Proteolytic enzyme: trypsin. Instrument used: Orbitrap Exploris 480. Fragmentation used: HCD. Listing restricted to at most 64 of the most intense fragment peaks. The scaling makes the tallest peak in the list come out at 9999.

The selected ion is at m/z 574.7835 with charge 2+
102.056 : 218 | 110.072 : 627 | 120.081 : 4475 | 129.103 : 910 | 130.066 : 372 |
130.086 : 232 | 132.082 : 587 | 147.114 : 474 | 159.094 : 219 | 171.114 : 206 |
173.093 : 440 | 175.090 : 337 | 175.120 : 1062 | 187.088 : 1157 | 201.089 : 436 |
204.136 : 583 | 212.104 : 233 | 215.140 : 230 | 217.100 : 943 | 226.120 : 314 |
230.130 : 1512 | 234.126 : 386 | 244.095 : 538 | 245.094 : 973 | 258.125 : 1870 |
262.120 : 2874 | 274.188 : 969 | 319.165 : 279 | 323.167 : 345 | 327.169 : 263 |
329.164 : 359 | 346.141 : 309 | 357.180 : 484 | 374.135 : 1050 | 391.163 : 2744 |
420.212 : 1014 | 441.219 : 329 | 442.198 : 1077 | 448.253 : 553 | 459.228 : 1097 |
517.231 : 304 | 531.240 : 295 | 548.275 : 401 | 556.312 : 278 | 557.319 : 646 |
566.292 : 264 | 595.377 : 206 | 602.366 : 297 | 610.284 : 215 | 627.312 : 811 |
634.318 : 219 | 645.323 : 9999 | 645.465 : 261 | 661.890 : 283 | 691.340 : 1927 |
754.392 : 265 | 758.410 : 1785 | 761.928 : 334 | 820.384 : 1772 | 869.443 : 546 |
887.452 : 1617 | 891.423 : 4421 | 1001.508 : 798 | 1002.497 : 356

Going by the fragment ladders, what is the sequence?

Precursor: m/z 574.7835; charge: 2+; neutral mass: 1147.552 Da.

y-ion series, C-terminus onward, starting at 19.018 (water plus a proton):
y1 147.114: +128.096 = K
y2 204.136: +57.022 = G
y3 319.165: +115.029 = D
y4 420.212: +101.047 = T
y5 548.275: +128.063 = Q
y6 645.323: +97.048 = P
y7 758.410: +113.087 = L/I
y8 887.452: +129.042 = E
y9 1001.508: +114.056 = N
Between the last y ion and the whole peptide (MH+): 147.05 = F

Starting from a proton (1.007), the b series reads from the N-terminus:
b2 262.120: +261.113 = a mass that would fit F + N
b3 391.163: +129.043 = E

So the match is FNELPQTDGK, and its mass works out to 1147.551 Da. The masses do not tell L from I, so that choice is not read from the ladders.

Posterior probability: 99%
Peak assignments: 102.056 -> imm. E, 120.081 -> imm. F, 129.103 -> y1-H2O, 130.086 -> y1-NH3, 147.114 -> y1, 204.136 -> y2, 226.120 -> int PQ, 234.126 -> a2, 244.095 -> int NE, 245.094 -> b2-NH3, 262.120 -> b2, 319.165 -> y3, 323.167 -> y6²⁺, 327.169 -> int PQT, 357.180 -> int NEL, 374.135 -> b3-NH3, 391.163 -> b3, 420.212 -> y4, 442.198 -> int PQTD, 531.240 -> y5-NH3, 548.275 -> y5, 627.312 -> y6-H2O, 645.323 -> y6, 758.410 -> y7, 869.443 -> y8-H2O, 887.452 -> y8, 1001.508 -> y9
Probably mixed in: AWAEGADSVSR (2+, m/z 574.77): 175.120 -> y1, 258.125 -> b2, 329.164 -> b3, 448.253 -> y4, 634.318 -> y6, 691.340 -> y7, 820.384 -> y8, 891.423 -> y9